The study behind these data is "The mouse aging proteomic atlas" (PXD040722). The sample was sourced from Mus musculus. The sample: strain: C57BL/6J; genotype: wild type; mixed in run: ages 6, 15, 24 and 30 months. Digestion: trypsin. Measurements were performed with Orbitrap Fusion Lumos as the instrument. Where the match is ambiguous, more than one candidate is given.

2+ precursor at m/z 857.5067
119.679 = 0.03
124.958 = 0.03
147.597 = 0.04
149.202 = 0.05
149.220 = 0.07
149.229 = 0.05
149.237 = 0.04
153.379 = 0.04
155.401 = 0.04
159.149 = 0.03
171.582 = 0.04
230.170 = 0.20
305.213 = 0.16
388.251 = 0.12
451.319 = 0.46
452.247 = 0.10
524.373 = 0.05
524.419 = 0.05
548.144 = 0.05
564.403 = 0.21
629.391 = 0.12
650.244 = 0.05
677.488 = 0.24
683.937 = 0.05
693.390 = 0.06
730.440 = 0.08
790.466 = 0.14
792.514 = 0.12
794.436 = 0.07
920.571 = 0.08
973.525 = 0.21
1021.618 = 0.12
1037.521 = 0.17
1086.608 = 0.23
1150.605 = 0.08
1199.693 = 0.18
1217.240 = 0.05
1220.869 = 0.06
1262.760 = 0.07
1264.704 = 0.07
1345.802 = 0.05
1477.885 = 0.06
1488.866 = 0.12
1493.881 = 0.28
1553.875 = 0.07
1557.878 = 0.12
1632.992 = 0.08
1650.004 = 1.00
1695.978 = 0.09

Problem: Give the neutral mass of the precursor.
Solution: The expression (m/z − 1.00728) × 2 evaluates to 1712.999 Da.

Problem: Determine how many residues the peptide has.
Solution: 9 residues in total.

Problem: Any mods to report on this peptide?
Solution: Yes. Mods: a TMTpro tag on the N-terminus, oxidation on M1 and a TMTpro tag on K9.

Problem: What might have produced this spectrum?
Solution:
  (tmtpro)-M(ox)LQTQDIIK(tmtpro) (99%)

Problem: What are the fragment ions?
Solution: 305.213 is whole tag | 388.251 is y4-NH3++ | 451.319 is y1 | 452.247 is b1 | 564.403 is y2 | 629.391 is b3-CH4SO | 677.488 is y3 | 693.390 is b3 | 730.440 is b4-CH4SO | 792.514 is y4 | 794.436 is b4 | 920.571 is y5 | 973.525 is b6-CH4SO | 1021.618 is y6 | 1037.521 is b6 | 1086.608 is b7-CH4SO | 1150.605 is b7 | 1199.693 is b8-CH4SO | 1262.760 is y8

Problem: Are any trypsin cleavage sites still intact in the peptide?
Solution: Missed cleavages: none.